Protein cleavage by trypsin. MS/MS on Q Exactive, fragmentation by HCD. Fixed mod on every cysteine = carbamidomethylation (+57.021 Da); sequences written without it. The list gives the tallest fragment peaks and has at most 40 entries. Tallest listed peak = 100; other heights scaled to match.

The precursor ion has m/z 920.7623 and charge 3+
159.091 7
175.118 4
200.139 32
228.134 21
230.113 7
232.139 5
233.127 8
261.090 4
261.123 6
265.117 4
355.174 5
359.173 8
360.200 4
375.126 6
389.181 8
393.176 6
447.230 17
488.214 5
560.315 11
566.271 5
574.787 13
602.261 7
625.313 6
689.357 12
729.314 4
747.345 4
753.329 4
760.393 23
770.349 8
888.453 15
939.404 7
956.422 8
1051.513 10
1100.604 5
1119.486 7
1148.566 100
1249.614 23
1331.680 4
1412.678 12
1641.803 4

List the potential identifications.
{"NIMENPAWYTQYTPYQAEISQGR": "99%"}

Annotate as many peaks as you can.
{"1148.566": "y10", "200.139": "a2", "760.393": "y7", "1249.614": "y11", "228.134": "b2", "447.230": "y4", "888.453": "y8", "574.787": "y10++", "1412.678": "y12", "689.357": "y6", "560.315": "y5", "1051.513": "y9", "233.127": "internal PY-CO", "956.422": "b8", "389.181": "internal PYQ", "359.173": "b3", "770.349": "b7", "230.113": "internal TQ", "1119.486": "b9", "602.261": "b5", "159.091": "imm. W", "939.404": "b8-NH3", "393.176": "internal YTQ", "625.313": "y11++", "261.123": "internal PY", "488.214": "b4", "232.139": "y2", "355.174": "internal PAW", "566.271": "y10-NH3++", "265.117": "internal YT", "747.345": "internal PAWYTQ", "753.329": "b7-NH3", "261.090": "internal ME", "360.200": "y3", "175.118": "y1"}